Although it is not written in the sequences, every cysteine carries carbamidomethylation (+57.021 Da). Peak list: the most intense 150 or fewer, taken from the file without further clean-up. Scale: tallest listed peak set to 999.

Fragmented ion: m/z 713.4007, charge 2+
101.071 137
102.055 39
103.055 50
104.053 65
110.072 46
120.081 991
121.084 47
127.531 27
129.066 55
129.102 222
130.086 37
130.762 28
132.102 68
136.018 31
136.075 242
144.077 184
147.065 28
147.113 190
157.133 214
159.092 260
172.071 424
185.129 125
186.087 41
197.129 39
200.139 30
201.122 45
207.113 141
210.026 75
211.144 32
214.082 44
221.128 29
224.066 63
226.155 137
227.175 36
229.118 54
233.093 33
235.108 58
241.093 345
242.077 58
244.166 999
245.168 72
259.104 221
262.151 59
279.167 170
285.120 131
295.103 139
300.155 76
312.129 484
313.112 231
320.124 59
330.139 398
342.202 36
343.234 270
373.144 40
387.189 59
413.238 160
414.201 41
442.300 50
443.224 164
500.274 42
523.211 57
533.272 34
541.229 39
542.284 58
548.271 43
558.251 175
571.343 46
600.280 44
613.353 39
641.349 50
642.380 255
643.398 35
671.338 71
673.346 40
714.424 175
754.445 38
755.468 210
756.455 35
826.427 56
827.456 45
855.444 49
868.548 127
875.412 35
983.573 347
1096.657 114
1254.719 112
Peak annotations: imm. Q at 101.071 | imm. E at 102.055 | y_1-H2O at 129.102 | y_1-NH3 at 130.086 | a_1 at 144.077 | y_1 at 147.113 | AL-CO internal at 157.133 | b_1 at 172.071 | AL internal at 185.129 | VP internal at 197.129 | LD-CO internal at 201.122 | y_2-H2O at 226.155 | IL internal at 227.175 | LD internal at 229.118 | b_2-H2O at 241.093 | b_2-NH3 at 242.077 | y_2 at 244.166 | y_2 iso1 at 245.168 | b_2 at 259.104 | ALD internal at 300.155 | b_3-H2O at 312.129 | b_3-NH3 at 313.112 | b_3 at 330.139 | LDI internal at 342.202 | y_3 at 343.234 | SALD internal at 387.189 | ALDI internal at 413.238 | y_4 at 442.300 | b_4 at 443.224 | b_5-NH3 at 541.229 | b_5 at 558.251 | y_5 at 571.343 | y_6 at 642.380 | b_6 at 671.338 | y_7 at 755.468 | a_8 at 827.456 | b_8 at 855.444 | y_8 at 868.548 | y_9 at 983.573 | y_10 at 1096.657 | y_12 at 1254.719
Top candidate: [Carbamyl]-QSALDILAEVVPK
Estimated confidence: 90%
Elemental formula: C63H108N16O21; Calculated monoisotopic mass: 1424.7875 Da; Precursor mass error: -0.5 ppm; Explained intensity: 65%

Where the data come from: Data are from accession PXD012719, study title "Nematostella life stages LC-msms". The analysed material came from Nematostella vectensis. Digested with trypsin. Acquired on Q Exactive. Fragment m/z values are singly charged equivalents where a charge could be assigned, and as recorded otherwise.